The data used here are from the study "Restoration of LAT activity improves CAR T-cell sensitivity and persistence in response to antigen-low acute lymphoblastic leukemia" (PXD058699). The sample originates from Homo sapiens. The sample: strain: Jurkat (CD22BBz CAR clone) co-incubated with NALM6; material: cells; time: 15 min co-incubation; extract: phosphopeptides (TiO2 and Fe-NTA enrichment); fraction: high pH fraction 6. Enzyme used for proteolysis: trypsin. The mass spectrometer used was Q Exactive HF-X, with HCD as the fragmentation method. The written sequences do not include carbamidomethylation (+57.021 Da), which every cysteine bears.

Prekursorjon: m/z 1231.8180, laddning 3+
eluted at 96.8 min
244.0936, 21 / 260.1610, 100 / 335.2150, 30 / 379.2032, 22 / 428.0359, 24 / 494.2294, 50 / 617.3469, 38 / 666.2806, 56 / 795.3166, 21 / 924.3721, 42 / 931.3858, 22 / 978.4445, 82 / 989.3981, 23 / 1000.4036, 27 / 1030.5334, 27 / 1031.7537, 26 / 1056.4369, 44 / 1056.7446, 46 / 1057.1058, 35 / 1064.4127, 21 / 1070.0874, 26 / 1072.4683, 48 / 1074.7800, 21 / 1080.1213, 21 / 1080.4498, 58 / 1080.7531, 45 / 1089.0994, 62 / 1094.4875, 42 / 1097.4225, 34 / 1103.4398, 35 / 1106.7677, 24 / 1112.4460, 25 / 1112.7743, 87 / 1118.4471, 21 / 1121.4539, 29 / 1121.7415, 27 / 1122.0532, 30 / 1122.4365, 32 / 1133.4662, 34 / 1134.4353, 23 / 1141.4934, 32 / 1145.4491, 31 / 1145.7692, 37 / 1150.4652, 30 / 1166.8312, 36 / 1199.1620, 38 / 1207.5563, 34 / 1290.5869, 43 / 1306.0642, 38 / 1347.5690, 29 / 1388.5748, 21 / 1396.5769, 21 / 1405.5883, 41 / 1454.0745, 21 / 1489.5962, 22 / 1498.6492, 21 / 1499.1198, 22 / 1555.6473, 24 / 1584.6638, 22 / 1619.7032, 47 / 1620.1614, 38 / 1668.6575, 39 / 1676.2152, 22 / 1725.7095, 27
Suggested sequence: TR[Label:13C(6)]DDGDEEGLLT[Phospho]HSEEELEHSQDT[Phospho]DADDGALQ
Reliability: 70%
Not ruled out: TR[Label:13C(6)]DDGDEEGLLT[Phospho]HSEEELEHS[Phospho]QDTDADDGALQ - 15%; TR[Label:13C(6)]DDGDEEGLLTHS[Phospho]EEELEHSQDT[Phospho]DADDGALQ - 5%
Protein match: RNA-binding protein Raly (RALY, Q9UKM9)
Residues: 275-306
Fragment ions (best match): y2 (260.1610), b6 (666.2806), b4 (494.2294), b19-H3PO4 2+ (1072.4683), b12-H3PO4 (1290.5869), b8 (924.3721), b10 (1094.4875), b30-H3PO4 2+ (1668.6575), b23-H3PO4 2+ (1306.0642), parent-H3PO4 3+ (1199.1620), b11 (1207.5563), b19 2+ (1121.4539), y16-H3PO4 (1725.7095), b17 2+ (1000.4036), b19-H2O 2+ (1112.4460), b3 (379.2032), b26-H3PO4 2+ (1489.5962), b25-H3PO4 2+ (1454.0745), b24-H3PO4 2+ (1396.5769), int(DGA) (244.0936), b12 (1388.5748), b7 (795.3166)